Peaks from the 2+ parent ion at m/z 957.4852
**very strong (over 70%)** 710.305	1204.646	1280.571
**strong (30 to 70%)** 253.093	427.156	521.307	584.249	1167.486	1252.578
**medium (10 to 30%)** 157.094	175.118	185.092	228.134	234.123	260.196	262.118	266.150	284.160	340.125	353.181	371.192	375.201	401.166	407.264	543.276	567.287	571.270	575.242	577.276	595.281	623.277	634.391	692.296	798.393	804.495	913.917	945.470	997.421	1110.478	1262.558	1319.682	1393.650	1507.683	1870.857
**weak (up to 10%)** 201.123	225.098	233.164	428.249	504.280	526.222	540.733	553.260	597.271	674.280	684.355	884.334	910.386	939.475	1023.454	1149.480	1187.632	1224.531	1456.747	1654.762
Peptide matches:
1) SPVSSHDPSTN[+0.9840]GLINFIK, probability 0.95
Mods: deamidation on N11; Calculated monoisotopic mass: 1912.9531 Da; Precursor error: +1.5 ppm; Explained intensity: 84%; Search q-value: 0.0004; Precursor neutral mass: 1912.956 Da
Matched peaks: 260.20 -> y2 +IK; 407.26 -> y3 +F; 521.31 -> y4 +N; 634.39 -> y5 +I; 804.50 -> y7 +GL; 1204.65 -> y11; 1319.68 -> y12 +D; 1456.75 -> y13 +H; 185.09 -> b2 +SP; 284.16 -> b3 +V; 371.19 -> b4 +S; 595.28 -> b6 +SH; 710.31 -> b7 +D; 1110.48 -> b11; 1167.49 -> b12 +G; 584.25 -> b12^2; 1280.57 -> b13 +L; 1393.65 -> b14 +I; 1507.68 -> b15 +N; 1654.76 -> b16 +F; 504.28 -> y4-17; 1187.63 -> y11-17; 266.15 -> b3-18; 353.18 -> b4-18; 577.28 -> b6-18; 692.30 -> b7-18; 1149.48 -> b12-18; 575.24 -> b12-18^2; 1262.56 -> b13-18; 157.09 -> a2; 567.29 -> a6; 1252.58 -> a13; 225.10 -> int. SH; 228.13 -> int. IN; 234.12 -> int. NF-28; 253.09 -> int. HD; 262.12 -> int. NF; 340.13 -> int. SHD; 375.20 -> int. INF; 401.17 -> int. DPST; 427.16 -> int. SSHD; 571.27 -> int. PSTN[+0.9840]GL; 623.28 -> int. PVSSHD

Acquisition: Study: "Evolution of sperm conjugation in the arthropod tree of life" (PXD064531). Recorded for this sample: organism: Cuerna striata; material: spermatostyles (pooled from several males); extract: SDS-PAGE gel slice, in-gel tryptic digest; fraction: gel slice 3. The enzyme used for digestion was trypsin. MS used: Orbitrap Fusion Lumos.